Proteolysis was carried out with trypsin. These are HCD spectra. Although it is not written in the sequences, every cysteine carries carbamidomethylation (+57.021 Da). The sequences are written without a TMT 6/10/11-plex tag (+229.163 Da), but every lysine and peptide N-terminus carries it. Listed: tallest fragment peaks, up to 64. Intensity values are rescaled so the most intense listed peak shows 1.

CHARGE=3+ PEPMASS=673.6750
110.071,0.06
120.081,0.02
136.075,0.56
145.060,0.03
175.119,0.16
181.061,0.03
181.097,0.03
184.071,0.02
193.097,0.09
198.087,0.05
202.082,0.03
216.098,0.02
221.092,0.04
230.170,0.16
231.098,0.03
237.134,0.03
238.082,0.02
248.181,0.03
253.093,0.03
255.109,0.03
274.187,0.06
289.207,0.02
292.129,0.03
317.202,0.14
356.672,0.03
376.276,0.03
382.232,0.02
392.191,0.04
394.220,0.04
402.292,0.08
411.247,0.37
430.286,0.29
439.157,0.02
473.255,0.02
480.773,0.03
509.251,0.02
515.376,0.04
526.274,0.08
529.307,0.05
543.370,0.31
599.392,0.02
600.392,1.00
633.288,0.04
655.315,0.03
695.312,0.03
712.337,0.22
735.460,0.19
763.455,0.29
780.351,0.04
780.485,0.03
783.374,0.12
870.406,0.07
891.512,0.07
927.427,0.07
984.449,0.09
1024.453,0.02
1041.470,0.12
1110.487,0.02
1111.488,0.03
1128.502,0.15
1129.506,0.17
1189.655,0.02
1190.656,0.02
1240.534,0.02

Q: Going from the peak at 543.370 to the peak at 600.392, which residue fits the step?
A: The separation is 57.022, consistent with glycine (G) at residue mass 57.021.

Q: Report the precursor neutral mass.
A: 2018.003 Da = 3 × (m/z − 1.00728).

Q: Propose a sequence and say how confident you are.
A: SLLGYQSGGGSAGEDHVR (very strong, 99%)

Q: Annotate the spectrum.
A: b4 600.39; Imm-Y 136.08; y3 411.25; b3 543.37; b5 763.46; b2 430.29; y6 712.34; a5 735.46; y12 iso1 1129.51; y1 175.12; tag ion 230.17; y12 1128.50; b1 317.20; y7 783.37; y11 1041.47; int. GY-CO 193.10; y10 984.45; y4 526.27; a2 402.29; b6 891.51; y8 870.41; y9 927.43; y2 274.19; Imm-H 110.07; int. QS-H2O 198.09; a3 515.38; y3-NH3 394.22; y7++ 392.19; int. GY 221.09; y6++ 356.67; y5 655.32; int. SGG 202.08; int. YQ 292.13; int. SG 145.06; int. DH 253.09; y6-NH3 695.31; int. HV 237.13; int. GEDH 439.16; y11-NH3 1024.45; int. SGG-H2O 184.07; a1 289.21; int. QS 216.10; y4-NH3 509.25; y12-H2O 1110.49

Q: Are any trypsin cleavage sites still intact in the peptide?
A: No, none.

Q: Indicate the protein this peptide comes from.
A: Cytochrome P450 20A1 (Cyp20a1, Q8BKE6, Mus musculus), residues 106 to 123.

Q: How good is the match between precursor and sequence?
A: theoretical_mz=673.6746; error=+0.6 ppm.